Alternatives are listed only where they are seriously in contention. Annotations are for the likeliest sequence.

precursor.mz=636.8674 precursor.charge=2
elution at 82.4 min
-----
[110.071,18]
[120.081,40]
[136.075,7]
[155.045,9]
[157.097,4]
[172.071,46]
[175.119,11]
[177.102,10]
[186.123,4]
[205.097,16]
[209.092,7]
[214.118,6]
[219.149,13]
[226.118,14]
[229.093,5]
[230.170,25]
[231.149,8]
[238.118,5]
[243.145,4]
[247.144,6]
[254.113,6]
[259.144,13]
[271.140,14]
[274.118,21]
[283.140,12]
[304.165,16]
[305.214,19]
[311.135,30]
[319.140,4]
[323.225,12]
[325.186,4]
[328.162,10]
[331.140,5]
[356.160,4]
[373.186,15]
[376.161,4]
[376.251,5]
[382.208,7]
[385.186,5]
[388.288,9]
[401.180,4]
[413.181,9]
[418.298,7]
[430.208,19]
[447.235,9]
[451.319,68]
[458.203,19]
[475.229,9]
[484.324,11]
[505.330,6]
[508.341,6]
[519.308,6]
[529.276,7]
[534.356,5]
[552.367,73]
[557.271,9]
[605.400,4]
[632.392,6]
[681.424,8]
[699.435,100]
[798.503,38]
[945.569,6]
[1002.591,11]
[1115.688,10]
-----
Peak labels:
- 451.319: y1
- 552.367: y2
- 699.435: y3
- 798.503: y4
- 945.569: y5
- 1002.591: y6
- 172.071: b2
- 271.140: b3
- 328.162: b4
- 475.229: b5
- 534.356: y2-H2O
- 681.424: y3-H2O
- 155.045: b2-NH3
- 254.113: b3-NH3
- 311.135: b4-NH3
- 458.203: b5-NH3
- 557.271: b6-NH3
- 243.145: a3
- 447.235: a5
- 157.097: internal-VG
- 177.102: internal-GF-CO
- 186.123: internal-NV-CO
- 205.097: internal-GF
- 214.118: internal-NV
- 219.149: internal-FV-CO
- 247.144: internal-FV
- 304.165: internal-VGF
- 120.081: immonium F
- 305.214: whole tag
Candidates:
1. GNVGFVFTK[TMTpro], probability 0.99
Mods: a TMTpro tag on K9 | Chemical formula: C54[13C]7H94N12[15N]2O15 | Monoisotopic mass: 1271.7199 Da | Mass error: +0.3 ppm | Share of listed intensity explained: 66% | From protein: Large ribosomal subunit protein uL10 (Rplp0, P14869) | Protein's organism: Mus musculus | Observed mass: 1271.720 Da

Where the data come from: The sample material stems from Mus musculus. Recorded for this sample: material: chondrocytes; extract: total protein (unenriched); fraction: 10. The peptides result from digestion with trypsin. The instrument was Orbitrap Fusion Lumos.